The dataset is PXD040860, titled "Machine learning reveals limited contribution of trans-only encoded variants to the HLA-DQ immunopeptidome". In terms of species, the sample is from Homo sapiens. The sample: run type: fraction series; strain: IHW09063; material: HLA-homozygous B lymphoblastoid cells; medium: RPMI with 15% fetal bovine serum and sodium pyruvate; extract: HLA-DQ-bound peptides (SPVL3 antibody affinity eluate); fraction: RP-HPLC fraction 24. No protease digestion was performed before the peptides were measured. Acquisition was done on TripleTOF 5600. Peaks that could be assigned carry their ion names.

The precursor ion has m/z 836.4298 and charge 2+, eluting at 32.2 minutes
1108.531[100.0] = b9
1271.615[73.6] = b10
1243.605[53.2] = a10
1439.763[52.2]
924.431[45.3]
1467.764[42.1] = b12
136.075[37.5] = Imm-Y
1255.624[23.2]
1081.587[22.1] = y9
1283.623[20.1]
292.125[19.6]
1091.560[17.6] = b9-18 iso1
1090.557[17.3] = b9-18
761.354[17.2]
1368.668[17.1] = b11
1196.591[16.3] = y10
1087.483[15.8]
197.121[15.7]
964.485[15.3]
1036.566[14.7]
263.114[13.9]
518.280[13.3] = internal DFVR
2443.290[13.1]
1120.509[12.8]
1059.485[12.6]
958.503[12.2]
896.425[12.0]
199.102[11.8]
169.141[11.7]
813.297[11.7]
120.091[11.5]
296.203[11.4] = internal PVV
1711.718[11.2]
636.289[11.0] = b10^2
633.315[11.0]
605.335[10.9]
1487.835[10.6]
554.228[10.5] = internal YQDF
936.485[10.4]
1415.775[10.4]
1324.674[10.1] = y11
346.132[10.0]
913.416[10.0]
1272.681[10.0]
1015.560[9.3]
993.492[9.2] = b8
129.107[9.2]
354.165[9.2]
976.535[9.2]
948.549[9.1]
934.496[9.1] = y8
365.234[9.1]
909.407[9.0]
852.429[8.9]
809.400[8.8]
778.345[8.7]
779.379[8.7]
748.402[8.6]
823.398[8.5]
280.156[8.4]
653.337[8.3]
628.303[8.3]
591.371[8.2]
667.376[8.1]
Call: ALYQDFVRDYPVVS
Est. probability: 99%
Modified residues: none | Elemental formula: C78H114N18O23 | Precursor error: +8.7 ppm | Intensity explained: 43% | Bonds covered: 9 of 13 | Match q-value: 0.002 | Observed mass: 1670.845 Da | Residues whose order the peaks leave open: A1-Y3, V7-R8, V13-S14